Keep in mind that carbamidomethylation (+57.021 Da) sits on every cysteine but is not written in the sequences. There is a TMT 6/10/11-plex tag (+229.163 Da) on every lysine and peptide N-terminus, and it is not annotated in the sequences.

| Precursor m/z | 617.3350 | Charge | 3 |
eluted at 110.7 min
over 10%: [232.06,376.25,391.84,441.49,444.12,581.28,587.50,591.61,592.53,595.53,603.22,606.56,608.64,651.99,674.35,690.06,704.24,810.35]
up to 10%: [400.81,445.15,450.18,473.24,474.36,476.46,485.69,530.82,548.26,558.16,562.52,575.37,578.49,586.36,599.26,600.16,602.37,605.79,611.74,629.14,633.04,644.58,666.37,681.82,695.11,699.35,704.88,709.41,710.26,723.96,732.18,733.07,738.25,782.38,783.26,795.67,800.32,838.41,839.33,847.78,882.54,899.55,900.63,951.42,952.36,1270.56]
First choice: AGDIITVLEQHPDGR
Estimated confidence: 99%
Also possible: n/a
PTMs: only the fixed ones | Theoretical neutral mass: 1848.9897 Da | Explained intensity: 34% | Protein: Caskin-1 (CASKIN1, Q8WXD9) | Protein's organism: Homo sapiens | Observed mass: 1848.983 Da | Residues the ladder does not order: A1-D3, L8-E9, P12-D13, G14-R15
Ion assignments: 232.06 [y2] | 400.81 [b6^2] | 441.49 [b7-18^2] | 444.12 [y4] | 450.18 [b7^2] | 473.24 [b3] | 476.46 [y8^2] | 562.52 [b9-18^2] | 581.28 [y5] | 586.36 [b4] | 633.04 [y11^2] | 699.35 [b5] | 704.24 [b11^2] | 709.41 [y6] | 782.38 [b6-18] | 800.32 [b6] | 810.35 [b13^2] | 838.41 [y7 or b14^2] | 899.55 [b7] | 951.42 [y8]

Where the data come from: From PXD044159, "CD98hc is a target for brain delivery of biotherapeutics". Sample origin: Homo sapiens. The protease used was trypsin. MS instrument: Orbitrap Fusion | fragmentation: CID. Fragment tolerance: 0.5 m/z.